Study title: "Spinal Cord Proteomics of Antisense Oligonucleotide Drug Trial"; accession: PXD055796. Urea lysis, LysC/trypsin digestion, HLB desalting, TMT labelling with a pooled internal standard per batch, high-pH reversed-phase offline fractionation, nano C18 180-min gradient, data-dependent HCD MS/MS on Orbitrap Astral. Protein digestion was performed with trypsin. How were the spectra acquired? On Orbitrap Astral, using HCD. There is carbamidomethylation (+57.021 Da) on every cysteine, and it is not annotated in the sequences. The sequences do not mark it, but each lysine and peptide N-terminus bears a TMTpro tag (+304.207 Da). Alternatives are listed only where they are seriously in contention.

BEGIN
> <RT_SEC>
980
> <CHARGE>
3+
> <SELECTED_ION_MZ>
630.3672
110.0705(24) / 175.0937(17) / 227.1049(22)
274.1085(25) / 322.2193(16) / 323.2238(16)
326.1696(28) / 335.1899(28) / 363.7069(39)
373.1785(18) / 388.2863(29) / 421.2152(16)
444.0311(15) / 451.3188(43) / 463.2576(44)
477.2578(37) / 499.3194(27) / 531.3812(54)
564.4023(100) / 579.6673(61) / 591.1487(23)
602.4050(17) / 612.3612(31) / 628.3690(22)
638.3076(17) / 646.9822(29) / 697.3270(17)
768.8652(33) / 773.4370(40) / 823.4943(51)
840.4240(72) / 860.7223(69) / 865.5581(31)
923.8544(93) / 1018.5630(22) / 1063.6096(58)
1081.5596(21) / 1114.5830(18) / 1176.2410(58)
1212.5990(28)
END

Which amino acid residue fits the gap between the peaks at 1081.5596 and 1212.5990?
The spacing comes out at 131.0394. That corresponds to methionine (M), residue mass 131.0405.

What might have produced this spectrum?
LFCDIAGMLLK
Reliability: 0.99

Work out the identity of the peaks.
* 564.4023 = y2
* 840.4240 = b4
* 451.3188 = y1
* 865.5581 = y5
* 1212.5990 = b8
* 1081.5596 = b7

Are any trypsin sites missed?
Zero.